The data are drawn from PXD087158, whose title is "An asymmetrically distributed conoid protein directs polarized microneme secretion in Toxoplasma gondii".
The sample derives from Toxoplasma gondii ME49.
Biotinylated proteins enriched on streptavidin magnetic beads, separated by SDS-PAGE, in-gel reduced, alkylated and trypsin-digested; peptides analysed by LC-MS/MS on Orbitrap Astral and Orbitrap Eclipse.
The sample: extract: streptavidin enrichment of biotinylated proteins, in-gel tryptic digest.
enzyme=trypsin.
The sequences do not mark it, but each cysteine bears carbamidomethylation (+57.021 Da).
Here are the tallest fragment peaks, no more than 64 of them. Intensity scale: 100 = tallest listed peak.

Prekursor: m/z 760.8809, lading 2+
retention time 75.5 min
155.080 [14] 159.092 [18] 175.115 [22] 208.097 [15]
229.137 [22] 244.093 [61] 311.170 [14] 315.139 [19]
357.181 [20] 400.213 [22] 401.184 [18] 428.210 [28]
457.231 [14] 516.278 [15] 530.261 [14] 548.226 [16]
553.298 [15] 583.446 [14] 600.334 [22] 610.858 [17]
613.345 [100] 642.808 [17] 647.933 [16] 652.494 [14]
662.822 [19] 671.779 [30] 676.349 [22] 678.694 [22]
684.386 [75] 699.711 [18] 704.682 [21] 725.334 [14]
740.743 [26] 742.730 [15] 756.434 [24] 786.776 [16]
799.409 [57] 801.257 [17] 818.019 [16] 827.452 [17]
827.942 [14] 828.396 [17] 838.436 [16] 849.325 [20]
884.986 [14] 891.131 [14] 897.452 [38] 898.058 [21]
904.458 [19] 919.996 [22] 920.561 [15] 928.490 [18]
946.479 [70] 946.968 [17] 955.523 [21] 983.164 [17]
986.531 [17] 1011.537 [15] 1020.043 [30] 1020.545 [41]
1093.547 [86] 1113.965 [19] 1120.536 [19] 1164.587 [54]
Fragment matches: 613.35 (y5+), 1093.55 (y9+), 684.39 (y6+), 946.48 (y8+), 244.09 (b3+), 799.41 (y7+), 1164.59 (y10+), 428.21 (b5+), 400.21 (y7++), 357.18 (b4+)
Candidate peptides:
  AGDLAFFDAPPPFR, almost certain, 99%
Precursor mass error: +0.8 ppm; Explained intensity: 36%; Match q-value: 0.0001; Precursor neutral mass: 1519.747 Da; Order not shown by the fragments: A1-D3, P10-R14